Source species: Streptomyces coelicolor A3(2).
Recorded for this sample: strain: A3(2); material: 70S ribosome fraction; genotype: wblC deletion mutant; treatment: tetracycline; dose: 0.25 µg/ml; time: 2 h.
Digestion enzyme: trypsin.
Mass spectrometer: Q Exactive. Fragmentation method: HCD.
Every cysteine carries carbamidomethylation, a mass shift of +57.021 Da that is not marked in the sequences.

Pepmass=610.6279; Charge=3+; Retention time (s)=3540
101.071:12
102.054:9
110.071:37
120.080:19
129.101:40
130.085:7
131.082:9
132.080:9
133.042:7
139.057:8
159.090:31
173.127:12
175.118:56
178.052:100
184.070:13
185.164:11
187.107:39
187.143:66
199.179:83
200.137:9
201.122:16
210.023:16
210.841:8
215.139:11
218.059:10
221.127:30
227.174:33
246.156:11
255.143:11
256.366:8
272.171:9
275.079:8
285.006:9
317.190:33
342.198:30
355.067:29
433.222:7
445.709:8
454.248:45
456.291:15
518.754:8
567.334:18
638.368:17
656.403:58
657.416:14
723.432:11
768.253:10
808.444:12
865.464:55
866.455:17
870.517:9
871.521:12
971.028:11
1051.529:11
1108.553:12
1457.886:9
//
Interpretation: LLDVGCGWGSM(+15.99)AIHAAR (98%)
Formula: C78H124N24O23S2; Calculated mass: 1828.8713 Da; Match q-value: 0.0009; Species: Streptomyces coelicolor; Residues whose order the peaks leave open: V4-M11
Matched peaks: y1+ at 175.12 | y2+ at 246.16 | y3+ at 317.19 | y4+ at 454.25 | y5+ at 567.33 | y6+ at 638.37 | b2+ at 227.17 | b3+ at 342.20 | y10-CH4SO+ at 1051.53 | y11-CH4SO+ at 1108.55 | a2+ at 199.18 | internal-GCG at 275.08 | Imm-H at 110.07 | Imm-C(cam) at 133.04 | Imm-W at 159.09